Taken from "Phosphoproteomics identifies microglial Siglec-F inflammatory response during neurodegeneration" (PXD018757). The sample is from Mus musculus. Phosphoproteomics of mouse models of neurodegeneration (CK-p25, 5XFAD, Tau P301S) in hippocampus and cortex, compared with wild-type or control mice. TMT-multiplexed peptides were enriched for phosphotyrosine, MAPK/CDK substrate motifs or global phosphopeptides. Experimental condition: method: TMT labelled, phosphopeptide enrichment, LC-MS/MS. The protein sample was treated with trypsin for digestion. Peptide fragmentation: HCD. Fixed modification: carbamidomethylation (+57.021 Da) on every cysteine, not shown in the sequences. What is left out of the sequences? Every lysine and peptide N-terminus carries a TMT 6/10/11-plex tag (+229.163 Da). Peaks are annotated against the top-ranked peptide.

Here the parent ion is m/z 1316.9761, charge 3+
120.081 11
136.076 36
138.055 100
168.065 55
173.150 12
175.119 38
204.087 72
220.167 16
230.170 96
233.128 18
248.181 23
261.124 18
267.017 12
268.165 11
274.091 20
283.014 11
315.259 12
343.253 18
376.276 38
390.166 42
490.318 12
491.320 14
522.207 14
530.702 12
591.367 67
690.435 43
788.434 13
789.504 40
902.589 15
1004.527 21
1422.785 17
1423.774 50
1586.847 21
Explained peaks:
ion	m/z
y1 +K	376.28
y2 +N	490.32
y3 +T	591.37
y4 +V	690.44
y5 +V	789.50
y6 +L	902.59
y10	1422.79
b1 +L	343.25
b5	788.43
b7-98	1004.53
a1	315.26
internal PGL	268.17
internal PYE	390.17
imm(F)	120.08
imm(Y)	136.08
whole tag	230.17
Putative peptide: LQSTEFS(+79.97)PSGSEAGS(+79.97)PGLQIYPYEMLVVTNK via the M+1 peak
Confidence: tentative
Other candidates: LQSTEFS(+79.97)PS(+79.97)GSEAGSPGLQIYPYEMLVVTNK via the M+1 peak - doubtful; LQSTEFS(+79.97)PSGS(+79.97)EAGSPGLQIYPYEMLVVTNK via the M+1 peak - doubtful
Positional isomers that this scan does not fully resolve.